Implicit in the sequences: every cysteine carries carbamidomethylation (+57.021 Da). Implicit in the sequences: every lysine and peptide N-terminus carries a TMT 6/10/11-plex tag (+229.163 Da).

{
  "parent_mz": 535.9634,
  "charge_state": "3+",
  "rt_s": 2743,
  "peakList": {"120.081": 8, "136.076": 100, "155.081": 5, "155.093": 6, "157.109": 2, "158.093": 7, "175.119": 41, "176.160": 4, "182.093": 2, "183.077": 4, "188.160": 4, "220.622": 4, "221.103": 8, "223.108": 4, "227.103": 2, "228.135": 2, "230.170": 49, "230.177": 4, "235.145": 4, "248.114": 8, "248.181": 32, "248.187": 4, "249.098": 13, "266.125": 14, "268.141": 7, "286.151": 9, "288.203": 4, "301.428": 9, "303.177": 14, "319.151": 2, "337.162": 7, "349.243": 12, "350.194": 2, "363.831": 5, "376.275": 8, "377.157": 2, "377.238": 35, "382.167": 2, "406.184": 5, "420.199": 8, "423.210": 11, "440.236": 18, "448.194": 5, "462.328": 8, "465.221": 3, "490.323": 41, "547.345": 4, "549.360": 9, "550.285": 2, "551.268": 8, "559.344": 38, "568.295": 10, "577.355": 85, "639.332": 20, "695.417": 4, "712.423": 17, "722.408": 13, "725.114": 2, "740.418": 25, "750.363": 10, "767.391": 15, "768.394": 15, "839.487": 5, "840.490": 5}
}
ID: FLSYVQAQHQR
Confidence: 0.99
Could also be: nothing close
Formula: C70[13C]4H113N20[15N]O19
Cleavages seen: 10 of 10
Residues whose order the peaks leave open: none
Fragment ions: 120.081: imm(F), 136.076: imm(Y), 157.109: y1-H2O, 158.093: y1-NH3, 175.119: y1, 220.622: y3(2+), 228.135: internal VQ, 230.170: intact tag, 266.125: internal QH, 286.151: y2-NH3, 303.177: y2, 337.162: internal AQH, 349.243: a1, 377.238: b1, 423.210: y3-NH3, 440.236: y3, 462.328: a2, 465.221: internal QAQH, 490.323: b2, 549.360: a3, 550.285: y4-H2O, 551.268: y4-NH3, 559.344: b3-H2O, 568.295: y4, 577.355: b3, 639.332: y5, 712.423: a4, 722.408: b4-H2O, 740.418: b4, 750.363: y6-NH3, 767.391: y6, 839.487: b5

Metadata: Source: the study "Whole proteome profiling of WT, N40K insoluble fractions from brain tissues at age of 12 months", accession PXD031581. The sample was sourced from Mus musculus. Sample conditions: run type: fraction series; material: hippocampus; time: 12 months of age; extract: RIPA-insoluble fraction (8 M urea, 2% SDS); tmt mix: wild type and N40K transgenic; fraction: 33. The proteins were cleaved with trypsin. Precursors were fragmented using HCD; instrument: Q Exactive HF.